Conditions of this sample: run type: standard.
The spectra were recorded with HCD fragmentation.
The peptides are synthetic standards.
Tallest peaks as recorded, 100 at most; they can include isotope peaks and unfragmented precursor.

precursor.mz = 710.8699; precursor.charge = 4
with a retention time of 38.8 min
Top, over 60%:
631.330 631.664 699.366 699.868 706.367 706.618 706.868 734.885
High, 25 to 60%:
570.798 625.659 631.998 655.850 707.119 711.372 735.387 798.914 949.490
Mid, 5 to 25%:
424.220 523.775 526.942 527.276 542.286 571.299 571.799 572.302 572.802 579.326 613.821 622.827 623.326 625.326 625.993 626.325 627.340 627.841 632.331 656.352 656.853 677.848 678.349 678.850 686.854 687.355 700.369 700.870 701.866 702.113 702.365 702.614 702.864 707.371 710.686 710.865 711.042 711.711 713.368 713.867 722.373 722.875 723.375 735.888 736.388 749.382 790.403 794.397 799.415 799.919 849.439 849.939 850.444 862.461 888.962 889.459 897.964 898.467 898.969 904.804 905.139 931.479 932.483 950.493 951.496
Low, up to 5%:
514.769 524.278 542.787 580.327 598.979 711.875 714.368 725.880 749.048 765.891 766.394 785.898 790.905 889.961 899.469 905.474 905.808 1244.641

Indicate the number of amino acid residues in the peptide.
Number of residues: 28.

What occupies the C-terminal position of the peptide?
Arginine, R.

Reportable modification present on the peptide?
None.

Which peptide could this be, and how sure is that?
GASLLHPWSPPTQASGLGPQAVGGRQDR
Confidence: 0.99

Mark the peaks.
631.33,y5
542.29,y10(2+)
570.80,y11(2+)
627.34,y12(2+)
655.85,y13(2+)
699.37,y14(2+)
734.89,y15(2+)
798.91,y16(2+)
849.44,y17(2+)
897.96,y18(2+)
598.98,y18(3+)
904.80,y26(3+)
579.33,b6
862.46,b8
949.49,b9
523.78,b10(2+)
1244.64,b12
622.83,b12(2+)
686.85,b13(2+)
722.37,b14(2+)
765.89,b15(2+)
794.40,b16(2+)
725.88,y15-H2O(2+)
790.40,y16-NH3(2+)
888.96,y18-H2O(2+)
931.48,b9-H2O
514.77,b10-H2O(2+)
613.82,b12-H2O(2+)
677.85,b13-H2O(2+)
713.37,b14-H2O(2+)
706.37,precursor-H2O(4+)
706.62,precursor-NH3(4+)
710.87,precursor(4+)
424.22,internal-PPTQ
524.28,b10(2+) 13C
542.79,y10(2+) 13C
571.30,y11(2+) 13C
571.80,y11(2+) 13C2
580.33,b6 13C
623.33,b12(2+) 13C
627.84,y12(2+) 13C
632.33,y5 13C
656.35,y13(2+) 13C
656.85,y13(2+) 13C2
678.35,b13-H2O(2+) 13C
678.85,b13-H2O(2+) 13C2
687.36,b13(2+) 13C
699.87,y14(2+) 13C
700.37,y14(2+) 13C2
700.87,y14(2+) 13C3
706.87,precursor-NH3(4+) 13C
707.12,precursor-NH3(4+) 13C2
707.37,precursor-NH3(4+) 13C3
713.87,b14-H2O(2+) 13C
714.37,b14-H2O(2+) 13C2
722.88,b14(2+) 13C
723.38,b14(2+) 13C2
735.39,y15(2+) 13C
735.89,y15(2+) 13C2
736.39,y15(2+) 13C3
766.39,b15(2+) 13C
790.91,y16-NH3(2+) 13C
799.42,y16(2+) 13C
799.92,y16(2+) 13C2
849.94,y17(2+) 13C
850.44,y17(2+) 13C2
889.46,y18-H2O(2+) 13C
889.96,y18-H2O(2+) 13C2
898.47,y18(2+) 13C
898.97,y18(2+) 13C2
899.47,y18(2+) 13C3
905.14,y26(3+) 13C
905.47,y26(3+) 13C2
905.81,y26(3+) 13C3
932.48,b9-H2O 13C
950.49,b9 13C
951.50,b9 13C2